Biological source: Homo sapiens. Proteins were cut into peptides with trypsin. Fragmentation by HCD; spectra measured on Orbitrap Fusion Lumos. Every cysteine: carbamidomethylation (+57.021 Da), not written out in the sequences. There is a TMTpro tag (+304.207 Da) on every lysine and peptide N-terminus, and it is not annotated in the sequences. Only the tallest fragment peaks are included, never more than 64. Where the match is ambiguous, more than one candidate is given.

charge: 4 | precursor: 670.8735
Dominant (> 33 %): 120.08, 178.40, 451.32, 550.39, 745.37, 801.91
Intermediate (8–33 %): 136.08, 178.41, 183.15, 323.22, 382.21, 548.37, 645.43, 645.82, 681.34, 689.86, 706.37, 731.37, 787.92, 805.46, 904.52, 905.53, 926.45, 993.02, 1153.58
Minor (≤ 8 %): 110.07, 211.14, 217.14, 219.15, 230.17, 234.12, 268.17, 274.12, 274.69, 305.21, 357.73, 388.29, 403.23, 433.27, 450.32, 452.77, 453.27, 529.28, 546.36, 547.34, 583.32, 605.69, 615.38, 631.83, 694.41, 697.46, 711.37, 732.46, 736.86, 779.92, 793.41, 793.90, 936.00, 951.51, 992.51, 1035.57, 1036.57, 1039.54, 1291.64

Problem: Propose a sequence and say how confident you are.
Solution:
- QASDYGINHAQLPLGNFVK (prob. 99%)

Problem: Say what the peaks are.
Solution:
mz,ion
451.32,y1+
550.39,y2+
697.46,y3+
433.27,b1+
706.37,b4+
926.45,b6+
1039.54,b7+
1153.58,b8+
645.82,b9++
681.34,b10++
745.37,b11++
801.91,b12++
992.51,b16++
1036.57,y16-H2O++
736.86,b11-NH3++
793.41,b12-NH3++
183.15,int. LP-CO
211.14,int. LP
268.17,int. PLG
382.21,int. PLGN
529.28,int. PLGNF
110.07,imm(H)
120.08,imm(F)
136.08,imm(Y)
305.21,tag ion
793.90,b12-NH3++ isotope
993.02,b16++ isotope

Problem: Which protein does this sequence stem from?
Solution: tRNA methyltransferase 10 homolog A (TRMT10A, Q8TBZ6), residues 221 to 239.

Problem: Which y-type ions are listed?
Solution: y1, y2 and y3.

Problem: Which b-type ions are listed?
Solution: b1, b4, b6, b7, b8, b9, b10, b11, b12 and b16.